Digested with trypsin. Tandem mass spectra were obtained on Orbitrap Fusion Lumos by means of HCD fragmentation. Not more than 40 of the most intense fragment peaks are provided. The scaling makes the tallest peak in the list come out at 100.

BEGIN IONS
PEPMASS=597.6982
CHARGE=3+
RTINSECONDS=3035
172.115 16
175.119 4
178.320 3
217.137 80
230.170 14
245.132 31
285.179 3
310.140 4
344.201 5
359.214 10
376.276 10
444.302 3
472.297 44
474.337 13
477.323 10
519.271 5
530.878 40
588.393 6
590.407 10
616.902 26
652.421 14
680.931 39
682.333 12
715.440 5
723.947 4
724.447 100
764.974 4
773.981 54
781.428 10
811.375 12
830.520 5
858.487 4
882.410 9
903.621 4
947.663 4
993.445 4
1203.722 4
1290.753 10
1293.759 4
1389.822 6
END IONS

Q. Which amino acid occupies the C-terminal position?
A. Lysine, symbol K.

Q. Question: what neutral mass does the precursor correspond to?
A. 1790.073 Da, obtained as 3 × (m/z − 1.00728).

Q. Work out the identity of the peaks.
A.
376.276 → y(1)
477.323 → y(2)
590.407 → y(3)
947.663 → y(4)
474.337 → y(4)²⁺
530.878 → y(5)²⁺
588.393 → y(6)²⁺
616.902 → y(7)²⁺
652.421 → y(8)²⁺
680.931 → y(9)²⁺
724.447 → y(10)²⁺
773.981 → y(11)²⁺
830.520 → y(12)²⁺
245.132 → b(2)
344.201 → b(3)
715.440 → y(10)-H2O²⁺
764.974 → y(11)-H2O²⁺
217.137 → a(2)
230.170 → tag ion

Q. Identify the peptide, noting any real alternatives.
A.
1) MLVSGAGDIK[TMT6plex]LTK[TMT6plex] | 0.99

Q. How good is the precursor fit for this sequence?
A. The expected m/z is 597.6987, making the error -0.8 ppm.

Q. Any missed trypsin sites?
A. 1 left uncut: after K10.